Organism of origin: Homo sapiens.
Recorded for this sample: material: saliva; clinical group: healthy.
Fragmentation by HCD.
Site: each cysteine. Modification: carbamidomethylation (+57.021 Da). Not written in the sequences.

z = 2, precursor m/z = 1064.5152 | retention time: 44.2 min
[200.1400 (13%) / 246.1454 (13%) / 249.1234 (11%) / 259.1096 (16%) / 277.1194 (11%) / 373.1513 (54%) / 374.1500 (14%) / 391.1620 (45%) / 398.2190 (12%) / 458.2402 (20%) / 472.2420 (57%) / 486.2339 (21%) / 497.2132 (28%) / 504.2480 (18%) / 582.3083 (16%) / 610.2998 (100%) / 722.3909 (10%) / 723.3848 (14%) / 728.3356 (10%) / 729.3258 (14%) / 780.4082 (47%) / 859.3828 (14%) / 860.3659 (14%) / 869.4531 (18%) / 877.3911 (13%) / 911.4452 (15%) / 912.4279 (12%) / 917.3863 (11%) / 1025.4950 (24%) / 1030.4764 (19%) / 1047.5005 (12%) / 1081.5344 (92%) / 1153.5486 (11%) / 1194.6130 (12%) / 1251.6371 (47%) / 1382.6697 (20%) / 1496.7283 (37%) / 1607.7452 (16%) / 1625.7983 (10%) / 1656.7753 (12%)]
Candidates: {"EFNLQNMGLPDFHIPENL": "almost certain, 99%"}
Elemental formula: C96H142N24O29S | Precursor mass error: +3.0 ppm | Bond coverage: 12 of 17 | Species: Homo sapiens | Precursor neutral mass: 2127.016 Da | Residues the ladder does not order: E1-F2, P10-D11, H13-I14, P15-E16, N17-L18
Assigned peaks: 246.1454: y2 | 472.2420: y4 | 722.3909: y6 | 869.4531: y7 | 1081.5344: y9 | 1194.6130: y10 | 1251.6371: y11 | 1382.6697: y12 | 1496.7283: y13 | 277.1194: b2 | 391.1620: b3 | 504.2480: b4 | 877.3911: b7 | 1047.5005: b9 | 1656.7753: b14 | 1607.7452: y14-NH3 | 259.1096: b2-H2O | 373.1513: b3-H2O | 486.2339: b4-H2O | 728.3356: b6-H2O | 729.3258: b6-NH3 | 859.3828: b7-H2O | 860.3659: b7-NH3 | 917.3863: b8-NH3 | 1030.4764: b9-NH3 | 249.1234: a2 | 374.1500: internal QNM | 398.2190: internal FHI | 497.2132: internal PDFH | 610.2998: internal PDFHI